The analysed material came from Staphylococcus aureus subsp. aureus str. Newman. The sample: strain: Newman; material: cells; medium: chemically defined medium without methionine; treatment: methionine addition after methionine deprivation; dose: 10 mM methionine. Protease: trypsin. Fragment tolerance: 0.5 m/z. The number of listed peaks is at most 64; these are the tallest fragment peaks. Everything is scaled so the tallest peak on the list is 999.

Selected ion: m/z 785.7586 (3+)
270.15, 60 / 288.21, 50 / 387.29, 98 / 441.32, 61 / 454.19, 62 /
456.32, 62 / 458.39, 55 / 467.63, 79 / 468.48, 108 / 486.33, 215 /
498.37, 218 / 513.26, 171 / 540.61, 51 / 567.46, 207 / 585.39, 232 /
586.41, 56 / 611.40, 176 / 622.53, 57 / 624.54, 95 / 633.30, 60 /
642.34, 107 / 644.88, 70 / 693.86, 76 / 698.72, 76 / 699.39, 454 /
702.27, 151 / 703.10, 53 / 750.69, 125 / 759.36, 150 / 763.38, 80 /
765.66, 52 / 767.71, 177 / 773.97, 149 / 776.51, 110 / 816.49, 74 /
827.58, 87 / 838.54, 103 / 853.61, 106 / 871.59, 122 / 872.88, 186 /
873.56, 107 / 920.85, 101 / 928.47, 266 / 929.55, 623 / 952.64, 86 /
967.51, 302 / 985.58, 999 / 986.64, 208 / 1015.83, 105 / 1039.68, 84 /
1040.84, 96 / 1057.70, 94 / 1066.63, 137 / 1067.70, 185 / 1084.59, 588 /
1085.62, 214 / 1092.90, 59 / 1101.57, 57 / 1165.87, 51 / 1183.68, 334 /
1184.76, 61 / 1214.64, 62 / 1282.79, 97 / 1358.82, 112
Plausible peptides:
1) K[+8.0142]LK[+8.0142]PEDTIVTFDNGGIIGDGNK[+8.0142] - 99%
Monoisotopic mass: 2354.2544 Da; Intensity explained: 36%; Backbone bonds with an ion: 11 of 21; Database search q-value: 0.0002; Source protein: DAHP synthetase-chorismate mutase (NWMN_1630, A0A0H3K927); Taxon: Staphylococcus aureus; Precursor neutral mass: 2354.254 Da
Ions assigned: y4 441.32 | y5 498.37 | y6 611.40 | y9 838.54 | y10 952.64 | y11 1067.70 | y12 1214.64 | y19^2 985.58 | b9 1040.84 | b11^2 644.88 | b13^2 759.36 | b15^2 816.49 | b17^2 929.55 | b19^2 1015.83 | y8-H2O 763.38 | b13-H2O^2 750.69 | b17-H2O^2 920.85 | y17^2 or b16^2 872.88